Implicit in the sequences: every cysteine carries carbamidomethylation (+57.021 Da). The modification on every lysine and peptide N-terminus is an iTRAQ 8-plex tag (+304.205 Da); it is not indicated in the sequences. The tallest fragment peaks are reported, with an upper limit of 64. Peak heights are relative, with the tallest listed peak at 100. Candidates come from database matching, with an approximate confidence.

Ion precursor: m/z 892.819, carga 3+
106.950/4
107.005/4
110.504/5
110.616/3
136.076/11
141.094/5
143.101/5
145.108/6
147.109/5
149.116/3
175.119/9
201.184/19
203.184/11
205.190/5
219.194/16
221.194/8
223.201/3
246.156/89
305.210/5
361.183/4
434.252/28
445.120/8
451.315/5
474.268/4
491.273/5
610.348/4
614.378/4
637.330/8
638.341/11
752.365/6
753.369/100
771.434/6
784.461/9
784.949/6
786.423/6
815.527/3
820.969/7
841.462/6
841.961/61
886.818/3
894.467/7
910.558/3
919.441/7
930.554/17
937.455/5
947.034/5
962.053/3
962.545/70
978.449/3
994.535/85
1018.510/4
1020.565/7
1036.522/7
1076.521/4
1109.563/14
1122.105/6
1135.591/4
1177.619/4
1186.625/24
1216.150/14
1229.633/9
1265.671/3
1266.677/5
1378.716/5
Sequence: EGFDPSVVKDPLFYLDAR
Estimated confidence: high, 99%
Chemical formula: C110[13C]14H190N28[15N]2O35; Calculated mass: 2675.4420 Da; Intensity explained: 73%; Protein: Arachidonate--CoA ligase (Slc27a4, A6JTS4); Protein positions: 604-621; Order taken from the database: P5-S6, P11-L12
Fragment ions:
imm. Y 136.076
y1 175.119
y2 246.156
whole tag 305.210
y3 361.183
b1 434.252
y4 474.268
b2 491.273
a3 610.348
y5 637.330
b3 638.341
b4 753.369
y10²⁺ 771.434
int. PSVVK 815.527
y11²⁺ 820.969
b10²⁺ 841.961
parent-H2O³⁺ 886.818
b6-H2O 919.441
int. PSVVKD 930.554
b6 937.455
b12²⁺ 947.034
y14²⁺ 962.545
y8 994.535
b7-H2O 1018.510
b13²⁺ 1020.565
b7 1036.522
y9 1109.563
y17²⁺ 1122.105
b8 1135.591
b16²⁺ 1216.150

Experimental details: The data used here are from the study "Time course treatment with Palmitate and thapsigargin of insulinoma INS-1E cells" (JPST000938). Source organism: Rattus rattus. Sample conditions: material: INS-1E insulinoma cells; strain: INS-1E. The protein sample was treated with trypsin for digestion. Fragmentation was carried out by HCD, with LTQ Orbitrap Velos as the instrument.